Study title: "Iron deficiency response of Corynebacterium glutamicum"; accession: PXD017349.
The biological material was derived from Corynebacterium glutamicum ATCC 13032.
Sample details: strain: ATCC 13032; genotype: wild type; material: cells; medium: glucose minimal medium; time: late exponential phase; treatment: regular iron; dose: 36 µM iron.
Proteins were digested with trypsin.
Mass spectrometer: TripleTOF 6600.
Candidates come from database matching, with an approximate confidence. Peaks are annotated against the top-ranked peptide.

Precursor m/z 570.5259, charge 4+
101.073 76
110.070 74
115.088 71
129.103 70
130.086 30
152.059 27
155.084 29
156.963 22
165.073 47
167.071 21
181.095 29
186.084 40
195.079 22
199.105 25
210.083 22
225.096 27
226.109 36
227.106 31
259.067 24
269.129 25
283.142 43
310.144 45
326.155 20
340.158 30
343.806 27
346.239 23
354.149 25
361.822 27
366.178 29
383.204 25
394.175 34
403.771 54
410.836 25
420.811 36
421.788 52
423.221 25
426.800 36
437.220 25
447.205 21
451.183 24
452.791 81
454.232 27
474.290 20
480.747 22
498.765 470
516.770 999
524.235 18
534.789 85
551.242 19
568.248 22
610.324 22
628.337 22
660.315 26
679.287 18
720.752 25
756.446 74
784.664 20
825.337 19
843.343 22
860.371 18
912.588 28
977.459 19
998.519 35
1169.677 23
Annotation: 110.070 (H immonium); 129.103 (y1-H2O); 130.086 (y1-NH3); 346.239 (y3); 756.446 (y8); 825.337 (b7-H2O); 843.343 (b7)
Call: M(+15.99)QNQSHTPETQPQPGQGAAKK (weak, 60%)
Measured neutral mass: 2278.074 Da